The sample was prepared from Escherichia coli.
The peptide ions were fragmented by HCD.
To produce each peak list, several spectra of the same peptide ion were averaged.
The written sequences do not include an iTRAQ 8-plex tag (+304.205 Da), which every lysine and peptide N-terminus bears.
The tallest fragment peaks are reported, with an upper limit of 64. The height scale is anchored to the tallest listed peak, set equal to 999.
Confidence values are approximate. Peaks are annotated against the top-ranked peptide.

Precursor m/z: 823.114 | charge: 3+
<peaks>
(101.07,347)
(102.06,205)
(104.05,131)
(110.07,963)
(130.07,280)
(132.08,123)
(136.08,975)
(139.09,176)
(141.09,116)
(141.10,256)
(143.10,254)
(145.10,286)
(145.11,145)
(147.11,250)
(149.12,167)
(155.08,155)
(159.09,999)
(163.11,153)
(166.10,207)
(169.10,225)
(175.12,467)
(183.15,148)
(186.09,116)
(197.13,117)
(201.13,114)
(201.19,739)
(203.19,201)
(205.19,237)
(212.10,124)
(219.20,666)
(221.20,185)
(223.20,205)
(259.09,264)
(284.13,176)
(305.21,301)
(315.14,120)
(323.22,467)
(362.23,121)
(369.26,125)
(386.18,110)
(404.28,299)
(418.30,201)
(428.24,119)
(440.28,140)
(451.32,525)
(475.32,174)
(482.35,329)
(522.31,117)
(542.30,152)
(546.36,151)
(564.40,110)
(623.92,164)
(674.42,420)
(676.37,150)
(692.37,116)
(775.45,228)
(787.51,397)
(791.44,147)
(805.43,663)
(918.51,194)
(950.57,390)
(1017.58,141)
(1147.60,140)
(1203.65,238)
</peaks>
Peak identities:
- y1, 175.12
- y4, 522.31
- y7, 805.43
- y8, 918.51
- y9, 1017.58
- y11, 1203.65
- b1, 404.28
- b2, 475.32
- b3, 546.36
- b4, 674.42
- b5, 787.51
- b6, 950.57
- internal PGE, 284.13
- Q immonium, 101.07
- E immonium, 102.06
- Y immonium, 136.08
- W immonium, 159.09
- tag ion, 305.21
Leading candidate: VAAQLYWQGEVIPGEISFR
P(correct): 0.99
Modifications: only the fixed ones
Elemental formula: C108[13C]7H175N28[15N]O31
Theoretical neutral mass: 2466.3214 Da
Organism: Escherichia coli